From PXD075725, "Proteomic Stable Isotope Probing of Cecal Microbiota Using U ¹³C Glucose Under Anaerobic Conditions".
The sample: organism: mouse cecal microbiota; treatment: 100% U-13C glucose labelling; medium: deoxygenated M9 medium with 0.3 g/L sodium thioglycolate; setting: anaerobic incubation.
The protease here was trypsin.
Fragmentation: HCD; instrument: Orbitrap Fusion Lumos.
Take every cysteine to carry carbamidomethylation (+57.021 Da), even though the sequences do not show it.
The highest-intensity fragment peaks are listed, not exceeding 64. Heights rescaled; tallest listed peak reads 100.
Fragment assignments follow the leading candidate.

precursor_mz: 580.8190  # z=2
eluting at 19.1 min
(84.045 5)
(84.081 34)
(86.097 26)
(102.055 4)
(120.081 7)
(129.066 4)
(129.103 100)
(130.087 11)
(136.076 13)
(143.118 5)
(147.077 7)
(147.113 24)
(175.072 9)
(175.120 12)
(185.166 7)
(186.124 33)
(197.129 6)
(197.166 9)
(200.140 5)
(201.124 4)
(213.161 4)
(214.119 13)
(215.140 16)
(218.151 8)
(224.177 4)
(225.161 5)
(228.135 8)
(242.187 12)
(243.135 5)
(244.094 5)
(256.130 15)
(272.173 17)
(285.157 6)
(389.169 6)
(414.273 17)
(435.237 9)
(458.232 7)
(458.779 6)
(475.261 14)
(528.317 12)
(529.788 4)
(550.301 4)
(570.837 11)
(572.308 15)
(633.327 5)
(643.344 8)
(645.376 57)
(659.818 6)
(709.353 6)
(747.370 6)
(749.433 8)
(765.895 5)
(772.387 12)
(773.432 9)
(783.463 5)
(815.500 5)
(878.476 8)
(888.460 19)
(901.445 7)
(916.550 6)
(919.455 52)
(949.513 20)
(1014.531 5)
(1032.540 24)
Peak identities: 147.113 [y(1) +K], 414.273 [y(4) +PGI], 528.317 [y(5) +N], 643.344 [y(6) +D], 772.387 [y(7) +E], 919.455 [y(8) +F], 1032.540 [y(9) +L], 242.187 [b(2) +KL], 633.327 [b(5) +FED], 747.370 [b(6) +N], 901.445 [b(8) +PG], 1014.531 [b(9) +I], 129.103 [y(1)-H2O], 130.087 [y(1)-NH3], 224.177 [b(2)-H2O], 225.161 [b(2)-NH3], 572.308 [prec-NH3^2+], 84.045 [imm. E-H2O], 84.081 [imm. K-NH3], 86.097 [imm. L/I], 102.055 [imm. E], 120.081 [imm. F]
Interpretation: KLFEDNPGIK [secure]
Mods: none | Error: -0.2 ppm | Intensity explained: 48% | Bonds covered: 8 of 9 | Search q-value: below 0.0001 | Neutral mass: 1159.623 Da | Order not fixed by the main ion series: P7-G8